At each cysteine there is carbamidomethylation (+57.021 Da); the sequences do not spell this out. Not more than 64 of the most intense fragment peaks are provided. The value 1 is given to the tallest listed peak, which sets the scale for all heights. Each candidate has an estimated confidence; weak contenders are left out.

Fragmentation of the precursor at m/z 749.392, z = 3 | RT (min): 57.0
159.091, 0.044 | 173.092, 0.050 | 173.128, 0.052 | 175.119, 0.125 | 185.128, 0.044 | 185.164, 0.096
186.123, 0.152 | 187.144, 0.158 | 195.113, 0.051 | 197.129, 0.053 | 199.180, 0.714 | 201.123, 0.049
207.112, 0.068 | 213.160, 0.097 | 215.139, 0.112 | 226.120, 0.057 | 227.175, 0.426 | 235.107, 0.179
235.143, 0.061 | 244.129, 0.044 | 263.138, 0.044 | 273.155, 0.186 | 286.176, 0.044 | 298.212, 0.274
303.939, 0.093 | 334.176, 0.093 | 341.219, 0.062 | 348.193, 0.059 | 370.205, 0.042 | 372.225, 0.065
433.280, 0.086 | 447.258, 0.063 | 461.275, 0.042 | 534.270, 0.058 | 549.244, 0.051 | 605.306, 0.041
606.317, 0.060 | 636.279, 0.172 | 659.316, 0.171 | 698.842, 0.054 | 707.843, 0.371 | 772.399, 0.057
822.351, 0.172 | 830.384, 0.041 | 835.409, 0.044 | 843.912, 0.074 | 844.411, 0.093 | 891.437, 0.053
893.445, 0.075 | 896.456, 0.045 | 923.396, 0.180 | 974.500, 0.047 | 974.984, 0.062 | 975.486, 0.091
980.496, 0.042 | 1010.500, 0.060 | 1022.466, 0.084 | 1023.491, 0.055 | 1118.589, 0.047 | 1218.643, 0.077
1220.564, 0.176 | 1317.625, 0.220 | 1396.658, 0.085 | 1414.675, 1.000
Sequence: IIAYVSGKPPPTVTWSMNER [99%]
Mods: none | Theoretical neutral mass: 2245.1565 Da | Matched intensity: 82% | Protein: Titin (Ttn, A2ASS6) | Location: 18333-18352 | Organism: Mus musculus
Assigned peaks: imm W at 159.091, internal-TV-CO at 173.128, y1 at 175.119, internal-IA at 185.128, internal-GK at 186.123, internal-PP at 195.113, a2 at 199.180, internal-TV at 201.123, internal-AY-CO at 207.112, internal-VSG-H2O at 226.120, b2 at 227.175, internal-AY at 235.107, internal-YV-CO at 235.143, internal-VSG at 244.129, internal-YV at 263.138, internal-SGK at 273.155, b3 at 298.212, internal-AYV at 334.176, internal-IAY at 348.193, internal-SGKP at 370.205, internal-VSGK at 372.225, a4 at 433.280, internal-IAYV at 447.258, b4 at 461.275, y4 at 549.244, y5 at 636.279, y11++ at 659.316, y12-H2O++ at 698.842, y12++ at 707.843, y6 at 822.351, y15-NH3++ at 835.409, y15++ at 843.912, y15++ 13C at 844.411, y16++ at 893.445, y7 at 923.396, y17++ at 974.984, y17++ 13C at 975.486, y18++ at 1010.500, y8 at 1022.466, y10 at 1220.564, y11 at 1317.625, y12-H2O at 1396.658, y12 at 1414.675

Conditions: Organism of origin: Mus musculus. Digestion: trypsin. Measured on Q Exactive HF (HCD).